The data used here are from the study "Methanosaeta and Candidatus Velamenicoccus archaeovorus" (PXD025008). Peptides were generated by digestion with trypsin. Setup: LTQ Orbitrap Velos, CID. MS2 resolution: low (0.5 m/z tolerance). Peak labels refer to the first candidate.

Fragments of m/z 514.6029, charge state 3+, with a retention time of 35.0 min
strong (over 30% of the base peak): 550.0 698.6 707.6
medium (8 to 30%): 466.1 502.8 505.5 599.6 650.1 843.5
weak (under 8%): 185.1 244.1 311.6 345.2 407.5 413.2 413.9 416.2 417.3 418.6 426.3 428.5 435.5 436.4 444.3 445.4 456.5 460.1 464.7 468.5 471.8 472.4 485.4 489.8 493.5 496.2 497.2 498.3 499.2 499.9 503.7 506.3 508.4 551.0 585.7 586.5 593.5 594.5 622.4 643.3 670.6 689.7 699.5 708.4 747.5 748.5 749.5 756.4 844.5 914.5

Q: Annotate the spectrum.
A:
mz,ion
345.2,b(4)
426.3,b(5)-H2O
444.3,b(5)
445.4,b(5) iso1
466.1,y(12)-H2O+++
550.0,y(9)++
599.6,y(10)++
650.1,y(11)++
698.6,b(13)++
707.6,y(12)++

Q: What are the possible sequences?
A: GADTVYVVDHPQLK
Confidence: 99%
Alternative assignments: none close

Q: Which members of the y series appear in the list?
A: y9, y10, y11 and y12.